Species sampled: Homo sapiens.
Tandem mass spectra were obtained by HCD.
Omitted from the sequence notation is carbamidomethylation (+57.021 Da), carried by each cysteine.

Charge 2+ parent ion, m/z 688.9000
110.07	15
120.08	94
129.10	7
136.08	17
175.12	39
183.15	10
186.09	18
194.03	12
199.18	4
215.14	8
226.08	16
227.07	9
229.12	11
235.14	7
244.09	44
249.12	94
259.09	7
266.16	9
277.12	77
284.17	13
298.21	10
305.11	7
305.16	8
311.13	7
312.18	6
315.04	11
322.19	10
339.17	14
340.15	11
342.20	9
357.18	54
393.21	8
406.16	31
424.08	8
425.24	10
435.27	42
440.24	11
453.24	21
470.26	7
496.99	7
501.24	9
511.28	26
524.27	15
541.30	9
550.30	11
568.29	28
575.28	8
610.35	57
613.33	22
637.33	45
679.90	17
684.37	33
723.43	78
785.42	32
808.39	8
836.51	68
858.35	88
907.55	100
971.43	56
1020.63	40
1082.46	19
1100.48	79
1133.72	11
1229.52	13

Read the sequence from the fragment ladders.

In neutral form, the 2+ precursor at m/z 688.9000 has a mass of 1375.785 Da.

y ladder, read from the C-terminal end, beginning with water plus a proton (19.018):
y1 175.12: +156.10 = R
y2 312.18: +137.06 = H
y3 440.24: +128.06 = Q
y4 511.28: +71.04 = A
y5 610.35: +99.07 = V
y6 723.43: +113.08 = L/I
y7 836.51: +113.08 = L/I
y8 907.55: +71.04 = A
y9 1020.63: +113.08 = L/I
y10 1133.72: +113.09 = L/I
Last y ion to MH+: 243.07 = possibly D + Q, or E + N

b ladder, starting at 1.007 for a proton, read from the N-terminus:
b2 244.09: +243.08 = possibly D + Q, or E + N, or G + W
b3 357.18: +113.09 = L/I
b4 470.26: +113.08 = L/I
b5 541.30: +71.04 = A

Reading, N- to C-terminus: <gap 243.08>LLALLVAQHR (unresolved stretches are given as masses). Mass does not tell L from I, so L stands for either.

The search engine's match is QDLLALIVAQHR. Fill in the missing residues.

243.08 = QD (calculated 243.086)
The whole peptide comes to 1375.794 Da, against 1375.785 measured.

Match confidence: 90%
Labelled peaks: 110.07 -> immonium H | 175.12 -> y1 | 226.08 -> b2-H2O | 227.07 -> b2-NH3 | 244.09 -> b2 | 298.21 -> internal LLA | 312.18 -> y2 | 339.17 -> b3-H2O | 340.15 -> b3-NH3 | 342.20 -> internal DLL | 357.18 -> b3 | 440.24 -> y3 | 453.24 -> b4-NH3 | 470.26 -> b4 | 511.28 -> y4 | 524.27 -> b5-NH3 | 541.30 -> b5 | 610.35 -> y5 | 679.90 -> precursor-H2O²⁺ | 723.43 -> y6 | 836.51 -> y7 | 907.55 -> y8 | 1020.63 -> y9 | 1133.72 -> y10